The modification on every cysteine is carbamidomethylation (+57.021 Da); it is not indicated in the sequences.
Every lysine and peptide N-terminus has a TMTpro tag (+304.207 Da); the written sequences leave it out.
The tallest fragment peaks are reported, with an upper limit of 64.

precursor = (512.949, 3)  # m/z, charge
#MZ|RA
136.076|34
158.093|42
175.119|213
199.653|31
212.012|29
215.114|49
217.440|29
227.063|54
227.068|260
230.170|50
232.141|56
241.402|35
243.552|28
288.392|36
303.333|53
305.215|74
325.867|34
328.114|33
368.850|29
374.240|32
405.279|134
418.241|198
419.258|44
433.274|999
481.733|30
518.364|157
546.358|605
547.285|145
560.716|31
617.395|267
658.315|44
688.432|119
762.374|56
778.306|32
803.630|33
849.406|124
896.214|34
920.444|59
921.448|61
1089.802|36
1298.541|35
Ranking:
  QIAASSQESVGR, probability 0.99
Theoretical neutral mass: 1535.8228 Da
Intensity explained: 77%
Bond coverage: 9 of 11
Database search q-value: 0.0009
Protein's organism: Rattus norvegicus
Neutral mass: 1535.825 Da
Order not fixed by the main ion series: S6-Q7, S9-V10
Assigned peaks:
b1	433.274
b2	546.358
b3	617.395
y1	175.119
y4	418.241
a2	518.364
y5	547.285
a1	405.279
y8	849.406
b4	688.432
intact tag	305.215
y9+i	921.448
y9	920.444
y2	232.141
y7	762.374
y2-NH3	215.114
y6-NH3	658.315
y1-NH3	158.093

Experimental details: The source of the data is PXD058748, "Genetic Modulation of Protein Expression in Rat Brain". Taxon: Rattus norvegicus. Sample details: material: whole brain. The protease here was trypsin. The mass spectrometer used was Orbitrap Fusion, with HCD as the fragmentation method.